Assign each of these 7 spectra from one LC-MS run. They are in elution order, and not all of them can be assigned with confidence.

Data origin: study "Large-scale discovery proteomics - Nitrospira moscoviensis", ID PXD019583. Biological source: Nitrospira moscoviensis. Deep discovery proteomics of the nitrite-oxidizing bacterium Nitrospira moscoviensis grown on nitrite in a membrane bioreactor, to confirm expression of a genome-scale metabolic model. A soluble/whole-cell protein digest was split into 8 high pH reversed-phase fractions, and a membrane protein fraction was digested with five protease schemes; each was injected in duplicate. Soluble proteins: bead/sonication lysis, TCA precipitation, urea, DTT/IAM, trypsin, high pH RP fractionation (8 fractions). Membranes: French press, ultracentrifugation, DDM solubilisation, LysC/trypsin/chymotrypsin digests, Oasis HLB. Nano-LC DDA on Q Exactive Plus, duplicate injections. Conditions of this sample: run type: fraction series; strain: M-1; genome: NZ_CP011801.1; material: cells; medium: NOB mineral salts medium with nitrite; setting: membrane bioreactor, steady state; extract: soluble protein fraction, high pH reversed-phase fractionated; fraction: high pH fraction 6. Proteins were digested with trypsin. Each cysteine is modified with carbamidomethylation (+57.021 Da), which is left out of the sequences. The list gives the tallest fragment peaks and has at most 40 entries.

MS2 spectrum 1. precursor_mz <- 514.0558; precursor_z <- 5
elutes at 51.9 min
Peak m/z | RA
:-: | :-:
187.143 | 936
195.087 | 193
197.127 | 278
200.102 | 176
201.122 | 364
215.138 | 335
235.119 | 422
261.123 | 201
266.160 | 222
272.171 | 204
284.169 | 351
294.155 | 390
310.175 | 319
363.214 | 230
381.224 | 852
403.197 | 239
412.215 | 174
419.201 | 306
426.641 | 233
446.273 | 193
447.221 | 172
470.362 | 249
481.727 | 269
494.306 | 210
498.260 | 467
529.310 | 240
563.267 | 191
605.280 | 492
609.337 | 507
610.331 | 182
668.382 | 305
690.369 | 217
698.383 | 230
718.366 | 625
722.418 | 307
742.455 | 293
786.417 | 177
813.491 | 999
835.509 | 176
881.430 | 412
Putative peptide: HGVM(+15.99)TTIHSYTNDQQLLDLPHK via the M+2 peak
Chance of being right: 85%
PTMs: oxidation on M4
Theoretical neutral mass: 2563.2489 Da
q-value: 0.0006
Ions assigned: 195.087 (b2), 266.160 (a3), 284.169 (y2), 294.155 (b3), 363.214 (y3-H2O), 381.224 (y3), 447.221 (b8++), 481.727 (b9-H2O++), 494.306 (y4), 563.267 (b10-H2O++), 609.337 (y5), 722.418 (y6), 835.509 (y7)

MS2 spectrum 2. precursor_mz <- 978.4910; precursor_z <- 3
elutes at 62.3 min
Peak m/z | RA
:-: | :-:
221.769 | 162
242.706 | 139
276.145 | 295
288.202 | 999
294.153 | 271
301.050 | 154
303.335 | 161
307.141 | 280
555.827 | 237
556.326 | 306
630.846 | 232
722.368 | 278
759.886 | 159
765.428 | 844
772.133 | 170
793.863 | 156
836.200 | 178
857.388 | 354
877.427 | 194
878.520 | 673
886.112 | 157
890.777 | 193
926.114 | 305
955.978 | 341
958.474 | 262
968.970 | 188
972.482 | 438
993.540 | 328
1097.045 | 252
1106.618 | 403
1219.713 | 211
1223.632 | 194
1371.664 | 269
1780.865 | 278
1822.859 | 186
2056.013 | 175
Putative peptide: HGVMTTIHSYTNDQQLLDLPHKDLR via the M+1 peak
Chance of being right: 90%
PTMs: none
Theoretical neutral mass: 2931.4661 Da
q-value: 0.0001
Ions assigned: 276.145 (b3-H2O), 288.202 (y2), 294.153 (b3), 722.368 (b7-H2O), 765.428 (y6), 857.388 (b15++), 877.427 (b8), 878.520 (y7), 972.482 (precursor-NH3+++), 993.540 (y8), 1097.045 (y18++), 1106.618 (y9), 1219.713 (y10), 2056.013 (y17)

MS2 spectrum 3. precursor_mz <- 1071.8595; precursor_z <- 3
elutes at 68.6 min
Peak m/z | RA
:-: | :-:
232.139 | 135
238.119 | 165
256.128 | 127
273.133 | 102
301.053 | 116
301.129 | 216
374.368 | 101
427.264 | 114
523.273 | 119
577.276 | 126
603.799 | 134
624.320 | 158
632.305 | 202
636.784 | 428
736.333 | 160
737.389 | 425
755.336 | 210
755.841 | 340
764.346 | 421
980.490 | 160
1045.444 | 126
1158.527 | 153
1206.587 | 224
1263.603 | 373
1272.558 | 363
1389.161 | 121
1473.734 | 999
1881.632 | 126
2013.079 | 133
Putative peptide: HYYITHDDINPTGIVPIGPEQDLTGPHGR via the M+1 peak
Chance of being right: 90%
PTMs: none
Theoretical neutral mass: 3211.5687 Da
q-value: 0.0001
Ions assigned: 232.139 (y2), 238.119 (int PTG-H2O), 256.128 (int PTG), 273.133 (a2), 301.129 (b2), 523.273 (y5), 577.276 (b4), 603.799 (y11++), 624.320 (y6), 632.305 (y12++), 636.784 (b10++), 755.336 (b13-H2O++), 755.841 (b13-NH3++), 764.346 (b13++), 980.490 (y9), 1045.444 (b8), 1158.527 (b9), 1206.587 (y11), 1263.603 (y12), 1272.558 (b10), 1473.734 (y14)

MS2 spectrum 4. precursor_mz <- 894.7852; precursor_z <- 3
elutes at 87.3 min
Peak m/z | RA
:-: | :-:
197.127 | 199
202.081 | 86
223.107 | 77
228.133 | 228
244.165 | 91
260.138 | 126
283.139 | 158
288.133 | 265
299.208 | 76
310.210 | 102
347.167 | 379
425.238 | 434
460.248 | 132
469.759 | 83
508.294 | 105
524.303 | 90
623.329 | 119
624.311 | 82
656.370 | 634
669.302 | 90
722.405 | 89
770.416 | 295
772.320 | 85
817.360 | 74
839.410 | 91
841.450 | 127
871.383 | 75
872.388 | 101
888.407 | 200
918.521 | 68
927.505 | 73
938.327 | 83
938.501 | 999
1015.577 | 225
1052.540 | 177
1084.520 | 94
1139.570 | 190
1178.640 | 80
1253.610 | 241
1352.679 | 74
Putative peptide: AVGVNMNMAP(+15.99)VLDVNSNPANPVIGDR via the M+2 peak
Chance of being right: 70%
Next best: AVGVNMNM(+15.99)APVLDVNSNPANPVIGDR via the M+2 peak 15%
Ions assigned under the best match: 197.127 (int PV), 202.081 (int NS), 228.133 (b3), 283.139 (int NPA), 310.210 (int PVI), 347.167 (y3), 460.248 (y4), 469.759 (y9++), 656.370 (y6), 669.302 (b7-NH3), 770.416 (y7), 817.360 (b8), 841.450 (y8), 871.383 (b9-NH3), 872.388 (b9-NH3 13C), 888.407 (b9), 938.501 (y9), 1052.540 (y10), 1139.570 (y11), 1253.610 (y12), 1352.679 (y13)

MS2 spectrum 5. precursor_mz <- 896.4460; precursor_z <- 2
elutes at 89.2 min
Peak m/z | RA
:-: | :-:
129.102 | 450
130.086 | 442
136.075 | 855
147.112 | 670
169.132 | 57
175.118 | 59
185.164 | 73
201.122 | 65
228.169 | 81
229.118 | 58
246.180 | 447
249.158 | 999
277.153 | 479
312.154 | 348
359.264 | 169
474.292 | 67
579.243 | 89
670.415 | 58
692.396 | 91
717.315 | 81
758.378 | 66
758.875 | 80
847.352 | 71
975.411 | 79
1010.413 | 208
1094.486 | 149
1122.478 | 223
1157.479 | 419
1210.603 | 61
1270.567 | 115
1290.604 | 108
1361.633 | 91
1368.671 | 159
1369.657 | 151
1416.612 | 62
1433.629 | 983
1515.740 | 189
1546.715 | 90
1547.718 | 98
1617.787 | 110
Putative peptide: YLFGTNEQFPVDIVK with a sodium ion in place of a proton (+21.982 Da); the site is not settled
Chance of being right: 90%
Ions assigned: 129.102 (y1-H2O), 130.086 (y1-NH3), 136.075 (imm Y), 147.112 (y1), 201.122 (int DI-CO), 228.169 (y2-H2O), 229.118 (int DI), 246.180 (y2), 249.158 (a2), 277.153 (b2), 312.154 (int PVD), 359.264 (y3), 474.292 (y4), 670.415 (y6), 758.378 (y13++), 758.875 (y13++ 13C), 847.352 (b7), 975.411 (b8), 1094.486 (a9), 1122.478 (b9), 1210.603 (y10), 1368.671 (y12), 1416.612 (b12-NH3), 1433.629 (b12), 1515.740 (y13), 1546.715 (b13), 1547.718 (b13 13C)

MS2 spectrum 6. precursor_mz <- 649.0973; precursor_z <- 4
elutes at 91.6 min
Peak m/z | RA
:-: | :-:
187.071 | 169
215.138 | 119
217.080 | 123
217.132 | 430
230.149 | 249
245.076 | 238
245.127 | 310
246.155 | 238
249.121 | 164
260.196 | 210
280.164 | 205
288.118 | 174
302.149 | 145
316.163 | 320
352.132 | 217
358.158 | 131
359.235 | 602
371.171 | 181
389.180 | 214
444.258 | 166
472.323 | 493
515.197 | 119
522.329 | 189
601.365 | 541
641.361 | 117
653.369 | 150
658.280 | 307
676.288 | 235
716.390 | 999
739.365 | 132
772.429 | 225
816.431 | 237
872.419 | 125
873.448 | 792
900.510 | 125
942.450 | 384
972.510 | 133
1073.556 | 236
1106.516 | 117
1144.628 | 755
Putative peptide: VKGLDAGADDYLTKPFAIDELLAR via the M+2 peak
Chance of being right: 90%
PTMs: none
Theoretical neutral mass: 2590.3643 Da
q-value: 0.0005
Ions assigned: 187.071 (int DA), 215.138 (int LT), 217.080 (int DE-CO), 217.132 (int PF-CO), 230.149 (int TK), 245.076 (int DE), 245.127 (int PF), 246.155 (y2), 316.163 (int PFA), 358.158 (int IDE), 359.235 (y3), 444.258 (int KPFA), 472.323 (y4), 601.365 (y5), 641.361 (b7), 716.390 (y6), 873.448 (b17-NH3++), 900.510 (y8), 942.450 (b10), 1144.628 (y10)

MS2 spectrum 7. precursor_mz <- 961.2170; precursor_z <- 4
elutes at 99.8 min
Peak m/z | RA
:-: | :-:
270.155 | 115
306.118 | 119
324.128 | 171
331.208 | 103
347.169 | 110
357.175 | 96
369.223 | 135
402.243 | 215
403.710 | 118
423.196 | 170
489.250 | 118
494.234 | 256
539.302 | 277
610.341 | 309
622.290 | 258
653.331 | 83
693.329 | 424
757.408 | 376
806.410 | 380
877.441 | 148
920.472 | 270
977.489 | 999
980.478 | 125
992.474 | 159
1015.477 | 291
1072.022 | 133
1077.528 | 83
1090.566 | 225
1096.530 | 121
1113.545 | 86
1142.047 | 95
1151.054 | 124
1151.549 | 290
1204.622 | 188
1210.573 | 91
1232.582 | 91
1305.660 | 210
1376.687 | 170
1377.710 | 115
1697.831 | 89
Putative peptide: HGEVAQAIADGTATVVEHDGAITGYATNLGYFAHAVGR via the M+2 peak
Chance of being right: 98%
PTMs: none
Theoretical neutral mass: 3838.8663 Da
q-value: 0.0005
Ions assigned: 270.155 (y5++), 306.118 (b3-H2O), 324.128 (b3), 331.208 (y3), 347.169 (b7++), 357.175 (int GEVA), 402.243 (y4), 403.710 (b8++), 423.196 (b4), 489.250 (y9++), 494.234 (b5), 539.302 (y5), 610.341 (y6), 622.290 (b6), 653.331 (y12++), 693.329 (b7), 757.408 (y7), 806.410 (b8), 877.441 (b9), 920.472 (y8), 977.489 (y9), 992.474 (b10), 1015.477 (b21++), 1072.022 (b22++), 1090.566 (y10), 1113.545 (b23-H2O++), 1142.047 (b24-H2O++), 1151.054 (b24++), 1151.549 (y22-H2O++), 1204.622 (y11), 1232.582 (b25++), 1305.660 (y12), 1376.687 (y13), 1697.831 (y16)